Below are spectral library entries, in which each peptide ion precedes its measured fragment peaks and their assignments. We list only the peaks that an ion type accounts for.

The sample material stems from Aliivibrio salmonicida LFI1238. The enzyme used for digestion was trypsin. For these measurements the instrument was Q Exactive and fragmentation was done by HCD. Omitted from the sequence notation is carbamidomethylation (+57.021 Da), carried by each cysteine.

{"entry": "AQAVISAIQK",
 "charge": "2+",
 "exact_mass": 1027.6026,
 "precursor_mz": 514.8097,
 "MZ": [72.081,84.045,84.081,86.097,101.071,101.108,129.102,130.086,143.118,147.113,157.133,171.113,172.108,183.076,185.129,200.103,201.124,242.150,254.113,254.150,257.160,258.144,271.140,272.161,275.171,388.255,442.265,459.292,470.285,546.324,659.408,758.480,829.513],
 "i": [431,124,280,999,137,37,388,154,115,201,59,58,67,385,59,847,59,52,45,54,73,87,351,55,110,50,53,69,38,145,165,102,98],
 "assignment": ["Imm-V","Imm-Q-NH3","Imm-K-NH3","Imm-L/I","Imm-Q","Imm-K","y1-H2O","y1-NH3","internal AV-CO","y1","internal AI-CO","internal AV","a2","b2-NH3","internal AI","b2","internal IS","internal IQ","b3-NH3","internal ISA-H2O","y2-H2O","y2-NH3","b3","internal ISA","y2","y3","y4-NH3","y4","y9-H2O++","y5","y6","y7","y8"]}
Confidence: 99%

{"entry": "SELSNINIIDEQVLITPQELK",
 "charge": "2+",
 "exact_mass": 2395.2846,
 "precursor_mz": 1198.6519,
 "MZ": [189.087,200.139,201.124,202.082,217.082,226.119,228.134,258.109,260.197,297.156,312.155,315.166,330.166,341.219,355.161,371.229,373.135,389.240,399.187,429.209,456.210,468.246,472.204,486.220,513.231,514.211,517.298,531.241,596.340,614.351,626.315,627.301,644.325,697.387,698.373,715.398,741.341,758.366,828.483,854.426,871.452,941.567,1040.637,1168.691,1297.736,1412.765,1525.848,1638.930,1752.976],
 "i": [58,77,44,96,214,135,139,51,61,61,79,139,163,66,239,91,64,95,73,49,113,125,92,50,130,65,54,65,43,999,64,76,169,94,72,840,87,53,180,84,120,261,97,45,73,216,245,65,130],
 "assignment": ["a2","internal NI-CO","internal LS","internal SN","b2","internal PQ","internal NI","internal EQ","y2","internal LSN-H2O","b3-H2O","internal LSN","b3","internal INI","internal PQE","y3-H2O","internal DEQ","y3","b4-H2O","internal SNIN","internal TPQE","internal PQEL","internal DEQV","internal IDEQ","b5-H2O","b5-NH3","y4","b5","y5-H2O","y5","b6-H2O","b6-NH3","b6","y6-H2O","y6-NH3","y6","b7-NH3","b7","y7","b8-NH3","b8","y8","y9","y10","y11","y12","y13","y14","y15"]}
Confidence: 99%

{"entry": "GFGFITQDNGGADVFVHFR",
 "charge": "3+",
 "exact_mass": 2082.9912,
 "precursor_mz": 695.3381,
 "MZ": [158.092,175.119,177.102,187.144,197.128,205.097,212.103,215.139,216.098,230.114,233.165,244.093,261.160,262.118,318.181,322.187,345.139,381.192,409.187,442.220,459.246,558.314,667.316,705.383,722.341,722.838,781.870,804.451,919.478,990.516,1047.540,1104.558,1218.602,1316.605,1333.628],
 "i": [55,277,999,75,54,578,128,100,61,219,100,85,54,604,64,296,99,335,127,82,596,372,53,499,60,101,76,330,261,119,166,229,184,59,269],
 "assignment": ["y1-NH3","y1","a2","internal IT-CO","internal IT-H2O","b2","internal TQ-H2O","internal IT","internal QD-CO","internal TQ","internal FI-CO","internal QD","internal FI","b3","internal GFI","y2","internal TQD","a4","b4","y3-NH3","y3","y4","y12++","y5","y13-H2O++","y13-NH3++","y14++","y6","y7","y8","y9","y10","y11","y12-NH3","y12"]}
Confidence: 99%